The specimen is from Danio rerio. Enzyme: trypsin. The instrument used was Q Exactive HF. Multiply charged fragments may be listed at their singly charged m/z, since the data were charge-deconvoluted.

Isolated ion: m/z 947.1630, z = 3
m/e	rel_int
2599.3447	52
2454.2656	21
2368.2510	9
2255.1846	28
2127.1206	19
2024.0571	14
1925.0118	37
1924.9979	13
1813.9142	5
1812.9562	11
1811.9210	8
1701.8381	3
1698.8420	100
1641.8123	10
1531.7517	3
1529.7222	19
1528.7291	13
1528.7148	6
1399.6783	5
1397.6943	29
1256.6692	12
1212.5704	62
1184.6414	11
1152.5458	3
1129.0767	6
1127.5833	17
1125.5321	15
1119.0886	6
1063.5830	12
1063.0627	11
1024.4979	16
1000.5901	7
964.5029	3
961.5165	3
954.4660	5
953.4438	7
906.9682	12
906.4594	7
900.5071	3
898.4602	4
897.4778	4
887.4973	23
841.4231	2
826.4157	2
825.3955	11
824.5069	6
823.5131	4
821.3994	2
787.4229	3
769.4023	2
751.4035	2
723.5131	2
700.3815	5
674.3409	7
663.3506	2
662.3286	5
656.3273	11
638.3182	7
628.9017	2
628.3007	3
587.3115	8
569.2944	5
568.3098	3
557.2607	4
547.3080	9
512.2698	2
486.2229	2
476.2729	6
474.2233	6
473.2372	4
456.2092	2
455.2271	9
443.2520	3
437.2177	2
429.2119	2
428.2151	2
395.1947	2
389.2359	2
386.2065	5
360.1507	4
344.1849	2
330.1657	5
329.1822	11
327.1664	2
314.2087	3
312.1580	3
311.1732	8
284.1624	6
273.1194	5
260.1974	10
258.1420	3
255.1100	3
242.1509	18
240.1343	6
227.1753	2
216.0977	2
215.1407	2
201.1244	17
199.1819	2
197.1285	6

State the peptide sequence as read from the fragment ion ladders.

Precursor m/z = 947.1630, charge = 3+, neutral mass = 2838.467 Da.

y ladder from the C-terminus, baseline water + proton = 19.018:
y2 260.1974: +241.1796 = a gap consistent with K + L/I
y3 389.2359: +129.0385 = E
y4 476.2729: +87.0370 = S
y5 547.3080: +71.0351 = A
y6 662.3286: +115.0206 = D
y7 825.3955: +163.0669 = Y
y8 953.4438: +128.0483 = Q
y9 1024.4979: +71.0541 = A
y10 1125.5321: +101.0342 = T
y11 1212.5704: +87.0383 = S
y12 1397.6943: +185.1239 = K(+57.02)
y13 1528.7291: +131.0348 = M
y14 1641.8123: +113.0832 = L/I
y15 1698.8420: +57.0297 = G
y16 1811.9210: +113.0790 = L/I
y17 1924.9979: +113.0769 = L/I
y18 2024.0571: +99.0592 = V
y? 2454.2656: +430.2085 = a gap, left open
Delta (MH+ - last y): 385.21 = a gap, left open

The b ladder begins at 1.007 (a proton) and is read from the N-terminus:
b? 242.1509: +241.1436 = a gap consistent with L/I + Q
b? 329.1822: +87.0313 = S
b? 386.2065: +57.0243 = G
b? 473.2372: +87.0307 = S

From b 473.2372, y 2024.0571 and the neutral mass: 343.19 = a gap, left open

Result: [241.1436]SGS[343.19]VLLGLMK(+57.02)STAQYDASE[241.1796], incomplete where a mass is shown. L = Leu or Ile.

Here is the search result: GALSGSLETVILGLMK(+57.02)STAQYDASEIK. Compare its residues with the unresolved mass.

GAL accounts for the 241.1436 gap (calc. 241.143).
LET accounts for the 343.19 gap (calc. 343.174).
IK accounts for the 241.1796 gap (calc. 241.179).
Total: 2838.468 Da calculated, 2838.467 Da from the precursor.

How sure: 90%
Ions assigned: [(199.1819, "internal IL-CO"), (201.1244, "internal LS"), (227.1753, "internal IL"), (240.1343, "internal LSG-H2O"), (242.1509, "b3"), (258.1420, "internal LSG"), (260.1974, "y2"), (311.1732, "b4-H2O"), (314.2087, "internal TVI"), (329.1822, "b4"), (330.1657, "internal SLE"), (386.2065, "b5"), (389.2359, "y3"), (443.2520, "internal LETV"), (455.2271, "b6-H2O"), (473.2372, "b6"), (476.2729, "y4"), (547.3080, "y5"), (568.3098, "b7-H2O"), (662.3286, "y6"), (821.3994, "y14²⁺"), (825.3955, "y7"), (841.4231, "y15-NH3²⁺"), (897.4778, "b10-H2O"), (906.4594, "y16²⁺"), (906.9682, "y16²⁺ 13C"), (953.4438, "y8"), (1024.4979, "y9"), (1063.0627, "y19²⁺"), (1119.0886, "y20-NH3²⁺"), (1125.5321, "y10"), (1127.5833, "y20²⁺"), (1212.5704, "y11"), (1397.6943, "y12"), (1528.7291, "y13"), (1529.7222, "y13 13C"), (1641.8123, "y14"), (1698.8420, "y15"), (1811.9210, "y16"), (1924.9979, "y17"), (2024.0571, "y18"), (2454.2656, "y22")]